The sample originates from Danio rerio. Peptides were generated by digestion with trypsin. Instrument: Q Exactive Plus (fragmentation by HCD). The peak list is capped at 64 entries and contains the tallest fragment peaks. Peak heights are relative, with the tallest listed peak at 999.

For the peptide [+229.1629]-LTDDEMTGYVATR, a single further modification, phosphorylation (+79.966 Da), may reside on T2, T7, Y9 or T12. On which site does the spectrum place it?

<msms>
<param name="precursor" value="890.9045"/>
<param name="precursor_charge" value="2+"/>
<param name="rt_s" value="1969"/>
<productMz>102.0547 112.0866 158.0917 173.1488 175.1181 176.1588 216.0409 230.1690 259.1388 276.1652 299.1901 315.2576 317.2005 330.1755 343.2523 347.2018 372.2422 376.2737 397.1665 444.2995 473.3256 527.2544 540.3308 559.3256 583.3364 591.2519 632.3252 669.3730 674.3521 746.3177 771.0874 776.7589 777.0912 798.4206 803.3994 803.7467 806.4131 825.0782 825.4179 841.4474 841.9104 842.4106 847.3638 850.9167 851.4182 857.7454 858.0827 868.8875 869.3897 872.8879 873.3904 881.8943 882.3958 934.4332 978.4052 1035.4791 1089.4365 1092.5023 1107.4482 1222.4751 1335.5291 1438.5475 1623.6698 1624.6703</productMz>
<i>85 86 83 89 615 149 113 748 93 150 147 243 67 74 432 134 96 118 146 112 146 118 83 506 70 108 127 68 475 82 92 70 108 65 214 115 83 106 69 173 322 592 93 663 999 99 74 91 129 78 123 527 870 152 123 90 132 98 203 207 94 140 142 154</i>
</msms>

So it is Y9: [+229.1629]-LTDDEMTGY[+79.9663]VATR. y6 at 746.3177, b7 at 1035.4791 and b8 at 1092.5023 will fit Y9 but will not fit T7. Looking at y2 at 276.1652, y3 at 347.2018 and b9 at 1335.5291, the match is with Y9, not with T12. The fragment evidence, b3 at 559.3256, b4 at 674.3521 and b5 at 803.3994, agrees with Y9 but not with T2.

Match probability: 0.99
Annotation: 882.3958 -> precursor-H2O++ isotope; 230.1690 -> cleaved tag; 175.1181 -> y1; 842.4106 -> precursor-H3PO4++ isotope; 881.8943 -> precursor-H2O++; 559.3256 -> b3; 674.3521 -> b4; 343.2523 -> b1; 841.9104 -> precursor-H3PO4++; 315.2576 -> a1; 803.3994 -> b5; 1222.4751 -> y10; 1107.4482 -> y9; 934.4332 -> b6; 276.1652 -> y2; 1438.5475 -> y12; 347.2018 -> y3; 1089.4365 -> y9-H2O; 978.4052 -> y8; 216.0409 -> immonium Y(ph); 444.2995 -> b2; 1092.5023 -> b8; 1335.5291 -> b9; 847.3638 -> y7; 259.1388 -> y2-NH3; 1035.4791 -> b7; 112.0866 -> immonium R-NH3; 102.0547 -> immonium E; 158.0917 -> y1-NH3; 746.3177 -> y6; 330.1755 -> y3-NH3